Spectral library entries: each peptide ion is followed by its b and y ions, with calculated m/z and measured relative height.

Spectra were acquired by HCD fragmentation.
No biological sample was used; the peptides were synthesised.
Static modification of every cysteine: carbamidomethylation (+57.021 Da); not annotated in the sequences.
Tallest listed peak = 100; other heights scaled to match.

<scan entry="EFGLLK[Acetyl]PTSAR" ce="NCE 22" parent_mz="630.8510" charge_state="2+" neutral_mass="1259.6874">
<mzs>531.289 701.394 814.478 730.413 984.584 447.224 560.308 492.795 334.140 407.743 277.118 464.285 566.330 927.562 333.188 351.201 175.119 246.156 434.236</mzs>
<intensities>100 51 41 22 15 12 12 9 7 7 6 5 3 3 2 2 1 1 1</intensities>
<assignment>"y5" "y6" "y7" "b6" "y9" "b4" "b5" "y9^2" "b3" "y7^2" "b2" "y8^2" "y10^2" "y8" "y3" "y6^2" "y1" "y2" "y4"</assignment>
</scan>

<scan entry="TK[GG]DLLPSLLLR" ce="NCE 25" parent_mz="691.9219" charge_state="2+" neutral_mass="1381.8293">
<mzs>698.456 685.388 1039.651 344.193 811.540 924.624 572.304 459.220 641.398 288.203 401.287 175.119 1208.725 601.403 782.441 982.557 1095.641</mzs>
<intensities>100 61 56 22 22 15 14 12 7 4 4 3 3 2 2 2 2</intensities>
<assignment>"y6" "b5" "y9" "b2" "y7" "y8" "b4" "b3" "y10^2" "y2" "y3" "y1" "b10" "y5" "b6" "b8" "b9"</assignment>
</scan>

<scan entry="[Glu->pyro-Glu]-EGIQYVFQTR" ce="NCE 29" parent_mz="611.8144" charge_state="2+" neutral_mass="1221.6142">
<mzs>551.294 650.362 813.425 410.203 573.267 282.145 404.225 276.167 175.119 941.484 672.335 471.246 325.685</mzs>
<intensities>100 78 73 72 45 22 22 15 7 7 6 2 1</intensities>
<assignment>"y4" "y5" "y6" "b4" "b5" "b3" "y3" "y2" "y1" "y7" "b6" "y7^2" "y5^2"</assignment>
</scan>

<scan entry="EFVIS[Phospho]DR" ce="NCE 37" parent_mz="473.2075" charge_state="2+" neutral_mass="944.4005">
<mzs>175.119 290.146 457.144 277.118 669.297 285.618</mzs>
<intensities>100 33 26 22 5 4</intensities>
<assignment>"y1" "y2" "y3" "b2" "y5" "y4^2"</assignment>
</scan>

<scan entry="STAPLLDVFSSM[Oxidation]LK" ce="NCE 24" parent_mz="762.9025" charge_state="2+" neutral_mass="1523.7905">
<mzs>633.344 668.863 942.460 1265.681 728.365 1055.544 581.296 827.433 470.261 583.345 494.264 1168.628 189.087 260.124 357.177 797.440 1336.718 147.113 407.232 698.372</mzs>
<intensities>100 26 18 14 12 11 6 6 4 4 3 3 2 2 2 2 2 1 1 1</intensities>
<assignment>"y11^2" "y12^2" "y8" "y11" "y6" "y9" "y5" "y7" "b5" "b6" "y4" "y10" "b2" "b3" "b4" "b8" "y12" "y1" "y3" "b7"</assignment>
</scan>

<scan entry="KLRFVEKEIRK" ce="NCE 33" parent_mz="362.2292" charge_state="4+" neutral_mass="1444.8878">
<mzs>545.341 416.298 439.938 673.436 303.214 773.467 208.653 433.935 147.113 337.221 802.478 398.287 402.244 273.174 387.237 451.285 524.811 401.743 515.806 602.862 901.562</mzs>
<intensities>100 65 39 23 20 18 12 12 10 10 10 5 5 4 3 3 3 1 1 1 1</intensities>
<assignment>"y4" "y3" "y10^3" "y5" "y2" "b6" "y3^2" "b10^3" "y1" "y5^2" "y6" "b3" "y9^3" "y4^2" "b6^2" "b7^2" "y8^2" "y6^2" "b8^2" "y9^2" "b7"</assignment>
</scan>

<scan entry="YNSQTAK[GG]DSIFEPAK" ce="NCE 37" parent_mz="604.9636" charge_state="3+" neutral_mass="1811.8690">
<mzs>315.203 591.314 906.457 147.113 278.114 791.430 218.150 444.245 365.146 704.398 1148.595 1219.632 1320.679 574.801 665.289 594.252</mzs>
<intensities>100 27 21 19 18 15 14 11 7 6 5 4 3 2 2 1</intensities>
<assignment>"y3" "y5" "y8" "y1" "b2" "y7" "y2" "y4" "b3" "y6" "y9" "y10" "y11" "y9^2" "b6" "b5"</assignment>
</scan>

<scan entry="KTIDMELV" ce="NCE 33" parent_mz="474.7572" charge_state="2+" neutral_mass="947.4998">
<mzs>118.086 718.344 231.170 831.428 589.301 458.261 343.234 230.150</mzs>
<intensities>100 65 31 23 21 20 6 3</intensities>
<assignment>"y1" "b6" "y2" "b7" "b5" "b4" "b3" "b2"</assignment>
</scan>

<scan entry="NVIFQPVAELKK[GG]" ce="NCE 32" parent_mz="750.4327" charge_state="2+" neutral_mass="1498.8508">
<mzs>898.536 214.119 327.203 1173.663 389.251 261.156 502.335 702.414 1286.747 474.271 631.377 1026.594 449.771 801.483 602.330</mzs>
<intensities>100 72 48 29 22 20 19 15 11 8 8 7 5 5 3</intensities>
<assignment>"y7" "b2" "b3" "y9" "y2" "y1" "y3" "y5" "y10" "b4" "y4" "y8" "y7^2" "y6" "b5"</assignment>
</scan>

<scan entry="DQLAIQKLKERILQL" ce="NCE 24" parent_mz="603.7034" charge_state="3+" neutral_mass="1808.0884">
<mzs>783.509 726.967 244.093 691.448 357.177 839.504 132.102 634.906 775.475 428.214 718.933 771.472 260.160 899.567</mzs>
<intensities>100 78 56 29 16 16 9 9 9 7 4 4 2 2</intensities>
<assignment>"y13^2" "y12^2" "b2" "y11^2" "b3" "b14^2" "y1" "y10^2" "b13^2" "b4" "b12^2" "y6" "y2" "y7"</assignment>
</scan>

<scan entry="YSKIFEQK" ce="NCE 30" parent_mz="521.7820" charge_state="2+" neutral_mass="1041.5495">
<mzs>551.282 275.171 147.113 768.393 664.366 896.451 404.214 492.282 639.350 379.198 251.103</mzs>
<intensities>100 79 67 64 46 40 34 24 21 15 4</intensities>
<assignment>"y4" "y2" "y1" "b6" "y5" "b7" "y3" "b4" "b5" "b3" "b2"</assignment>
</scan>

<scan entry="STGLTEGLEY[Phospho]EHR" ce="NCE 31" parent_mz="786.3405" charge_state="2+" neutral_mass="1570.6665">
<mzs>983.398 1213.489 813.293 175.119 926.377 607.248 246.108 312.178 692.301 189.087 492.203</mzs>
<intensities>100 75 44 33 25 23 22 12 10 9 8</intensities>
<assignment>"y7" "y9" "y5" "y1" "y6" "y9^2" "b3" "y2" "y11^2" "b2" "y7^2"</assignment>
</scan>

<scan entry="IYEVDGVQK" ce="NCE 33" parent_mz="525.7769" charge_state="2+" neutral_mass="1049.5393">
<mzs>774.399 937.463 645.357 431.261 546.288 275.171 277.155 147.113 406.197 374.240 469.235</mzs>
<intensities>100 54 45 38 32 29 28 12 7 5 2</intensities>
<assignment>"y7" "y8" "y6" "y4" "y5" "y2" "b2" "y1" "b3" "y3" "y8^2"</assignment>
</scan>